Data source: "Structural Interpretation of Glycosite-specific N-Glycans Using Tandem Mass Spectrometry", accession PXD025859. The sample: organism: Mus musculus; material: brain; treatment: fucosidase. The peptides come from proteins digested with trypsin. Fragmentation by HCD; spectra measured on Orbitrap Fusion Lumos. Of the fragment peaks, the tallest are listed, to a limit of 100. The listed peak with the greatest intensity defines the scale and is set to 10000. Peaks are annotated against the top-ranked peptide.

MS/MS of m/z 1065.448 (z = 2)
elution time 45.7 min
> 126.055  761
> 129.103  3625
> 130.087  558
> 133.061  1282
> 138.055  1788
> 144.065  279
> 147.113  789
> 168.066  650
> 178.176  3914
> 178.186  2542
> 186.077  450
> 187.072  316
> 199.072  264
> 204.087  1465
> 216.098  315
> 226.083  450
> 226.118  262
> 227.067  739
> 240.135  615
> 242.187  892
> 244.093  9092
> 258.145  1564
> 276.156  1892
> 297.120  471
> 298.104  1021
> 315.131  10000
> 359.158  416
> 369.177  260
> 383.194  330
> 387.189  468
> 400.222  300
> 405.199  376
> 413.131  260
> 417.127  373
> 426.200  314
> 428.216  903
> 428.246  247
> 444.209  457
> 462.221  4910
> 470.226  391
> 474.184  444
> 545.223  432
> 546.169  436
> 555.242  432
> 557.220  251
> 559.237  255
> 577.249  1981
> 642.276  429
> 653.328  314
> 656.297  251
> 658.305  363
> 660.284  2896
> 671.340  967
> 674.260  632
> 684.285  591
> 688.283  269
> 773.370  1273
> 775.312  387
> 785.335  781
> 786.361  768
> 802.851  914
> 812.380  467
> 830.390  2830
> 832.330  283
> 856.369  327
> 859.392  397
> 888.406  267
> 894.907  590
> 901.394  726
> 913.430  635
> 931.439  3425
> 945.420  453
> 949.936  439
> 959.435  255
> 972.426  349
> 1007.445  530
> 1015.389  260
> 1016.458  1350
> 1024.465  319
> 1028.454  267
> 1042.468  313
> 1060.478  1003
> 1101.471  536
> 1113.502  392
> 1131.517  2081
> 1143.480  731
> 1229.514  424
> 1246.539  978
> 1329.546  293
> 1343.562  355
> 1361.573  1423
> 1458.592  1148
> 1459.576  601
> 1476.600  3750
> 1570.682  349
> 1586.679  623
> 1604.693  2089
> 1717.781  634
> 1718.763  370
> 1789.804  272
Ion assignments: y1 +K (147.113), y2 +E (276.156), y3 +E (405.199), y4 +G (462.221), y5 +D (577.249), b2 +DQ (244.093), b3 +A (315.131), b4 +L (428.216), b6 +KD (671.340), b7 +D (786.361), b8 +D (901.394), b9 +A (972.426), b10 +E (1101.471), y1-H2O (129.103), y1-NH3 (130.087), y2-H2O (258.145), y3-H2O (387.189), y4-H2O (444.209), y5-H2O (559.237), y6-H3PO4 (660.284), y7-H3PO4 (773.370), y8-H3PO4 (830.390), y9-H3PO4 (931.439), y10-H3PO4 (1060.478), y11-H3PO4 (1131.517), y12-H3PO4 (1246.539), y13-H3PO4 (1361.573), y14-H3PO4 (1476.600), y15-H3PO4 (1604.693), y15-H3PO4²⁺ (802.851), y16-H3PO4 (1717.781), y16-H3PO4²⁺ (859.392), y17-H3PO4²⁺ (894.907), b2-H2O (226.083), b2-NH3 (227.067), b3-H2O (297.120), b3-NH3 (298.104), b6-H2O (653.328), b15-H3PO4 (1570.682), a2 (216.098), a4 (400.222), precursor-H3PO4²⁺ (1016.458), internal-DA (187.072), internal-LK (242.187), internal-KDD (359.158), internal-DDDA (417.127), internal-KDDD (474.184)
Candidate peptides:
#1 DQALKDDDAETGLT[Phospho]DGEEK - 95%
Molecular formula: C82H133N22O42P
Calculated monoisotopic mass: 2128.8685 Da
Explained intensity: 70%
Bonds covered: 13 of 18
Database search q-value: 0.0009